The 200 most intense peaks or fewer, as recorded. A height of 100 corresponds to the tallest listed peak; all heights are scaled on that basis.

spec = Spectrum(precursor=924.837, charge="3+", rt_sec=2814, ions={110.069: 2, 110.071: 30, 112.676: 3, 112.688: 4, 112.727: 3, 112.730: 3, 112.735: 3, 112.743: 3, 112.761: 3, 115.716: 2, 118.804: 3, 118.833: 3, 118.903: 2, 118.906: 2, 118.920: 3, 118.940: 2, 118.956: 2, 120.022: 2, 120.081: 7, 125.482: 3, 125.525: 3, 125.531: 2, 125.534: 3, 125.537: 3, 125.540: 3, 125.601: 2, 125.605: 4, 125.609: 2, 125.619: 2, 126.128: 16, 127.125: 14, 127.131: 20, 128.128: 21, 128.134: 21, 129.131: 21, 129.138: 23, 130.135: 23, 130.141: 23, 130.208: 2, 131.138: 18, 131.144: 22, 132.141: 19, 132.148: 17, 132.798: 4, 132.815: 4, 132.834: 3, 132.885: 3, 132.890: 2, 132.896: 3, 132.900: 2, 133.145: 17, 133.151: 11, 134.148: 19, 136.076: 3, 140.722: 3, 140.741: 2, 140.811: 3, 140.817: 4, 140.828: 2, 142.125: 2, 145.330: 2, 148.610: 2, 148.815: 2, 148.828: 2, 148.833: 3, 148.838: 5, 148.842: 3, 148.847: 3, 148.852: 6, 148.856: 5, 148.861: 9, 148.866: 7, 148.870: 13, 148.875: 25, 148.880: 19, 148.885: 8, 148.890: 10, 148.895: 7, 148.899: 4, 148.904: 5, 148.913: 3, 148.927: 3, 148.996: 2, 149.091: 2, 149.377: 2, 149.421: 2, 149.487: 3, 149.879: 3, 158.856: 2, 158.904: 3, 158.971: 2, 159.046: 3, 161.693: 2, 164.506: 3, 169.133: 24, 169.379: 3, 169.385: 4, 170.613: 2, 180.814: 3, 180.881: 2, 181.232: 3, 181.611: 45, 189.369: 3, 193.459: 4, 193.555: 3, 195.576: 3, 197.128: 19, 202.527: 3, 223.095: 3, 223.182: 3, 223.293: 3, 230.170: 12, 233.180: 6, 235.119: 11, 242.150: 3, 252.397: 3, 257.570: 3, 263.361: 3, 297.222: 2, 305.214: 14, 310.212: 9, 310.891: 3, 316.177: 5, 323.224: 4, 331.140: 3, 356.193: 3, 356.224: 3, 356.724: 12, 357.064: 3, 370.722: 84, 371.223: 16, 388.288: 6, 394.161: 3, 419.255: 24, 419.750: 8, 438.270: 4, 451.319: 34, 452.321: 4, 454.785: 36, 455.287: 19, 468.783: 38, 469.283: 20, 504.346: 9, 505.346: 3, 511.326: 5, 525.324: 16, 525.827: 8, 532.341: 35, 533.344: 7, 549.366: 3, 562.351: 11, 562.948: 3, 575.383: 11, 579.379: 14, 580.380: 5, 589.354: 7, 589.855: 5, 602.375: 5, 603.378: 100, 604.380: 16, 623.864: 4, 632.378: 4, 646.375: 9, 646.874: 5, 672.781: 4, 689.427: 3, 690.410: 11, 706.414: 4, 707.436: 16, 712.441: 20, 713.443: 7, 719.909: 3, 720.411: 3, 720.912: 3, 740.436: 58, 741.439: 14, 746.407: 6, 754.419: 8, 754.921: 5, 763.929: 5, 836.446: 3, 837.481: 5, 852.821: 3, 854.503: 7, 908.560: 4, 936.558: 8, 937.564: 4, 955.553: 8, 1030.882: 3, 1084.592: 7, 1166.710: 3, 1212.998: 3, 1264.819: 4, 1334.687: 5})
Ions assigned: 451.32 is y1, 579.38 is y2, 707.44 is y3, 854.50 is y4, 955.55 is y5, 1084.59 is y6, 1334.69 is y8, 419.26 is b1, 532.34 is b2, 603.38 is b3, 740.44 is b4, 370.72 is b4²⁺, 837.48 is b5, 936.56 is b6, 468.78 is b6²⁺, 525.32 is b7²⁺, 589.35 is b8²⁺, 646.38 is b9²⁺, 719.91 is b10²⁺, 562.35 is y2-NH3, 689.43 is y3-H2O, 690.41 is y3-NH3, 754.42 is b11-H2O²⁺, 836.45 is b12-NH3²⁺, 504.35 is a2, 575.38 is a3, 712.44 is a4, 908.56 is a6, 169.13 is PV-CO internal, 197.13 is PV internal, 235.12 is HP internal, 242.15 is IQ internal, 310.21 is PVI internal, 356.19 is IQN internal, 394.16 is YET internal, 438.27 is PVIQ internal, 110.07 is imm H, 120.08 is imm F, 136.08 is imm Y, 305.21 is tag ion, 126.13 is reporter ion, 127.13 is reporter ion, 127.13 is reporter ion, 128.13 is reporter ion, 128.13 is reporter ion, 129.13 is reporter ion, 129.14 is reporter ion, 130.14 is reporter ion, 130.14 is reporter ion, 131.14 is reporter ion, 131.14 is reporter ion, 132.14 is reporter ion, 132.15 is reporter ion, 133.15 is reporter ion, 133.15 is reporter ion, 134.15 is reporter ion, 371.22 is b4²⁺ isotope, 452.32 is y1 isotope, 469.28 is b6²⁺ isotope, 505.35 is a2 isotope, 525.83 is b7²⁺ isotope, 533.34 is b2 isotope, 580.38 is y2 isotope, 589.86 is b8²⁺ isotope, 604.38 is b3 isotope, 646.87 is b9²⁺ isotope, 713.44 is a4 isotope, 720.41 is b10²⁺ isotope, 720.91 is b10²⁺ 2nd isotope, 741.44 is b4 isotope, 754.92 is b11-H2O²⁺ isotope, 937.56 is b6 isotope
Match: [TMTpro]-NLAHPVIQNFSYETFQQK[TMTpro], probability 0.99
Formula: C115[13C]14H196N28[15N]4O35
Explained intensity: 67%
Cleavages seen: 16 of 17
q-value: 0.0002
Source protein: Telomeric repeat-binding factor 2 (TERF2, Q15554)
Residues whose order the peaks leave open: S11-Y12

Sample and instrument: In terms of species, the sample is from Homo sapiens. The study asks why Merkel cell carcinoma cells are sensitive to PRMT5 inhibition. Cells were treated with a PRMT5 inhibitor for 4, 8 or 12 days and profiled by multiplexed TMT proteomics, alongside CRISPR screening and transcriptome analysis of detained intron splicing. Sample conditions: material: Merkel cell carcinoma cells. The protein sample was treated with trypsin for digestion. Precursors were fragmented using HCD; instrument: Orbitrap Eclipse.